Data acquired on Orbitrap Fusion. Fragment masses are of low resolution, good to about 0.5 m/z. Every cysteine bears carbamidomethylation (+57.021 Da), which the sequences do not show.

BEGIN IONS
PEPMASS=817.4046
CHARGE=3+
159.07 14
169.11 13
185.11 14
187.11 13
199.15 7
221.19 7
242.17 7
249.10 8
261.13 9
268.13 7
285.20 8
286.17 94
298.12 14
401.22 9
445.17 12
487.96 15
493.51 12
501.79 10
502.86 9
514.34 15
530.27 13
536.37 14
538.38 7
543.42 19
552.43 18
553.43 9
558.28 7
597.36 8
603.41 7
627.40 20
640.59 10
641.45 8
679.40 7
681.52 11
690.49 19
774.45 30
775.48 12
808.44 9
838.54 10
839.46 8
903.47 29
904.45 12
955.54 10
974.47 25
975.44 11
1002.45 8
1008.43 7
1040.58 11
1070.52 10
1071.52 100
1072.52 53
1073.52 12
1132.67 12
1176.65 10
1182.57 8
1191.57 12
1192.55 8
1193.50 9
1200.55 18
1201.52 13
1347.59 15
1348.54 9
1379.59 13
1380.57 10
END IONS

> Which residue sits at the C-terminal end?
That is arginine (R).

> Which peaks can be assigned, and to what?
a2 (159.07), b2-H2O (169.11), y1 (185.11), b2 (187.11), y2-H2O (268.13), y2 (286.17), y3 (401.22), y8^2 (487.96), b10^2 (501.79), y4 (514.34), y9^2 (536.37), b11-H2O^2 (543.42), b11^2 (552.43), y5 (627.40), b7 (679.40), b13-H2O^2 (681.52), b13^2 (690.49), y6 (774.45), y6 13C (775.48), b8 (808.44), y7 (903.47), y7 13C (904.45), y8 (974.47), y8 13C (975.44), b10 (1002.45), y9 (1071.52), y9 13C (1072.52), y20^2 (1132.67), y10-H2O (1182.57), y10 (1200.55), y10 13C (1201.52), y11 (1347.59), y11 13C (1348.54), b13 (1379.59), b13 13C (1380.57)

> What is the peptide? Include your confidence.
VSGQGLHEGHTFEPAEFIIDTR(+10)
Confidence in the match: very high
Could also be: none close

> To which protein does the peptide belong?
Filamin-A (FLNA, P21333), residues 2052 to 2073.

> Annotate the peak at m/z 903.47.
m/z: 903.47 | Ion: y7 | Description: the last 7 residues (EFIIDTR), charge 1+